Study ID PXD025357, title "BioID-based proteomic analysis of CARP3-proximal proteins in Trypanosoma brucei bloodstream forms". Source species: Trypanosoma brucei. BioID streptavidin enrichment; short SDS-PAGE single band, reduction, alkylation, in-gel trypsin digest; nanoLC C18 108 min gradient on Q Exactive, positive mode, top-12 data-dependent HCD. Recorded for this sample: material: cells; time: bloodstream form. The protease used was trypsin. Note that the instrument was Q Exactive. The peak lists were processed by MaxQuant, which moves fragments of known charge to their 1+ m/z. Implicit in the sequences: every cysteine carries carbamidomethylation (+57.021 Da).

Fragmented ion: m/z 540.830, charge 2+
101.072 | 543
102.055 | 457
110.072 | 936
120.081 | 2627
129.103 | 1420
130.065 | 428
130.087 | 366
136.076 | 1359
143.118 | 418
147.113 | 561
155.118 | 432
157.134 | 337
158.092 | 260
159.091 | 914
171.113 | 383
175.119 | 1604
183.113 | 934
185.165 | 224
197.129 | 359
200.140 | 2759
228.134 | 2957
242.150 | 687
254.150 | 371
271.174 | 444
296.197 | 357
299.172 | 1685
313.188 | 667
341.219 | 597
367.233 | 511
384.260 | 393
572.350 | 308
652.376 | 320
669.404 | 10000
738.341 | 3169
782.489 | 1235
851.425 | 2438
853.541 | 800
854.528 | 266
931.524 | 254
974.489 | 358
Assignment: GAVALPGVLQR
Estimated confidence: very high
PTMs: none | Chemical formula: C48H85N15O13 | Matched intensity: 56% | Bonds covered: 5 of 10 | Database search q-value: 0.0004 | Organism: Trypanosoma brucei | Precursor neutral mass: 1079.645 Da | Order taken from the database: G1-V3, G7-Q10
Ions assigned: a2 = 101.072; internal-AV-CO = 143.118; y1-NH3 = 158.092; internal-AV = 171.113; y1 = 175.119; a3 = 200.140; b3 = 228.134; internal-LQ = 242.150; internal-PGV = 254.150; a4 = 271.174; b4 = 299.172; internal-VLQ = 341.219; internal-LPGV = 367.233; y5 = 572.350; y6-NH3 = 652.376; y6 = 669.404; y7 = 782.489